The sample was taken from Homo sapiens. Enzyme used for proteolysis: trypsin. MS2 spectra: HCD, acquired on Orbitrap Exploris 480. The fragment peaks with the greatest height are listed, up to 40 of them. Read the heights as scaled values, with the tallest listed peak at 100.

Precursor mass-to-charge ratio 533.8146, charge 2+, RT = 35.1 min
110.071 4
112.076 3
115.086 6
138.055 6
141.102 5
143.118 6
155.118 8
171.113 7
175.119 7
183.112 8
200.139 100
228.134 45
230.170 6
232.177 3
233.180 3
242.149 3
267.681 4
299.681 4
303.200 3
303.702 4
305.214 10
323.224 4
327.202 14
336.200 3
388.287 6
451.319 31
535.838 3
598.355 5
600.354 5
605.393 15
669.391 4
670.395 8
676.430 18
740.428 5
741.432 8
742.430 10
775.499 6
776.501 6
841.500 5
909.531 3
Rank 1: NIVAAM[Oxidation]K[TMTpro]
Chance of being right: 99%
Not ruled out: n/a
Monoisotopic mass: 1065.6177 Da
Precursor mass error: -2.9 ppm
Matched intensity: 66%
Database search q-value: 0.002
Protein match: Flavin reductase (NADPH) (BLVRB, P30043)
Precursor neutral mass: 1065.615 Da
Fragment assignments:
internal VA-CO: 143.118
internal VA: 171.113
a2: 200.139
b2: 228.134
internal VAA: 242.149
intact tag: 305.214
b3: 327.202
y1: 451.319
y2: 598.355
y3-CH4SO: 605.393
y3: 669.391
y4-CH4SO: 676.430
y4: 740.428
y5-CH4SO: 775.499